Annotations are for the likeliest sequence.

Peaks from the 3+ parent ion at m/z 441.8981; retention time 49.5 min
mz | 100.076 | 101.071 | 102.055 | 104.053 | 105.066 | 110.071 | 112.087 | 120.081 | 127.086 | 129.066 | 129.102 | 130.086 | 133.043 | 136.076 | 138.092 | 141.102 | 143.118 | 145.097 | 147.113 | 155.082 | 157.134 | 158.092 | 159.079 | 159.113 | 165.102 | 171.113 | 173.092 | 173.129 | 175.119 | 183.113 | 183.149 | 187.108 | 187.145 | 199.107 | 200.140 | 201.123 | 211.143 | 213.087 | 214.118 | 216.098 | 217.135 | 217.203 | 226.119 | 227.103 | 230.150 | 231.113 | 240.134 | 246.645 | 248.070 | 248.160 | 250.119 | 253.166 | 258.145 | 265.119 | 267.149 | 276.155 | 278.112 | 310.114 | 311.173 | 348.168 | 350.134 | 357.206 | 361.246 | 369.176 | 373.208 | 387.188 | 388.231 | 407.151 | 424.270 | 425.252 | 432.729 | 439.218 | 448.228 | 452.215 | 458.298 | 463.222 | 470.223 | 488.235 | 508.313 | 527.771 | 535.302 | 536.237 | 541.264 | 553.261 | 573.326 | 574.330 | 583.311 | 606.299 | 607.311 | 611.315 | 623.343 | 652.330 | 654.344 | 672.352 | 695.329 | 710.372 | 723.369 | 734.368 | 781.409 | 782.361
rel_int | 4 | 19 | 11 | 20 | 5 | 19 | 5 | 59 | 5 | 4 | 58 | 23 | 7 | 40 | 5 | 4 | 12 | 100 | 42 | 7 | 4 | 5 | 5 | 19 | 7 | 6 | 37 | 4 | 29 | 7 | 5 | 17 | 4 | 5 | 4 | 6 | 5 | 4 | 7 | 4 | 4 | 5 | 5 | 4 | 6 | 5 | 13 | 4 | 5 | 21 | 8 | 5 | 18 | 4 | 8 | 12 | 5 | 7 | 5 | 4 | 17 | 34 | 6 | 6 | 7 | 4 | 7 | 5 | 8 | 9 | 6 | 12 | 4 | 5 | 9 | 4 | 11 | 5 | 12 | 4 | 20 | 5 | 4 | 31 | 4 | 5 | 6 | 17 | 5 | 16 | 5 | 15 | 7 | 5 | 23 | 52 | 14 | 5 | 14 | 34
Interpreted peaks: 147.113 (y1 +K), 276.155 (y2 +E), 439.218 (y3 +Y), 553.261 (y4 +N), 652.330 (y5 +V), 723.369 (y6 +A), 258.145 (b2 +EK), 387.188 (b3 +E), 488.235 (b4 +T), 672.352 (b6 +LA), 129.102 (y1-H2O), 130.086 (y1-NH3), 536.237 (y4-NH3), 240.134 (b2-H2O), 369.176 (b3-H2O), 470.223 (b4-H2O), 583.311 (b5-H2O), 654.344 (b6-H2O), 102.055 (a1), 230.150 (a2), 136.076 (imm Y)
Best candidate: EKETLAVNYEK
ID confidence: 99%
Could also be: none in contention
PTMs: none | Theoretical neutral mass: 1322.6718 Da | Explained intensity: 28% | Backbone bonds with an ion: 9 of 10 | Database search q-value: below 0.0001 | Source protein: Coiled-coil domain-containing protein 6 (CCDC6, Q16204) | Location: 126-136 | Species: Homo sapiens
Probably mixed in: TASDFITK, charge 2, m/z 441.73; its peaks: 173.092 (b2), 248.160 (y2), 361.246 (y3), 508.313 (y4), 623.343 (y5), 710.372 (y6), 781.409 (y7)

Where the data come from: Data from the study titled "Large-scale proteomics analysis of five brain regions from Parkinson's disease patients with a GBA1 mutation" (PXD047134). The analysed material came from Homo sapiens. Conditions of this sample: material: brain tissue; clinical group: idiopathic Parkinson's disease. For digestion, trypsin was used. Acquired on Q Exactive HF with HCD.